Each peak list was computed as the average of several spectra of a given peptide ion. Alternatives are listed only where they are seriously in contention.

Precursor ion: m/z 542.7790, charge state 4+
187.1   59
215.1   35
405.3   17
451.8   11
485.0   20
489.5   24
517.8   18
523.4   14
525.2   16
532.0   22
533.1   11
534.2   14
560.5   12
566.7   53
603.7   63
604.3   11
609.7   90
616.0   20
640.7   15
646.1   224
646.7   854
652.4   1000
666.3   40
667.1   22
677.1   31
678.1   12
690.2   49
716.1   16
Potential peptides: {"TLQEEHVTVTQLREEAER": 0.99}
Modifications: none; Chemical formula: C90H150N28O34; Matched intensity: 52%; Bond coverage: 3 of 17; Species: Rattus norvegicus
Matched peaks:
  187.1 a2
  215.1 b2
  609.7 y15+++
  646.1 y16-H2O+++
  652.4 y16+++
  666.3 y11++

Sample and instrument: The analysed material came from Rattus norvegicus. Fragmentation was done with CID. Fragment m/z values are accurate only to about 0.5.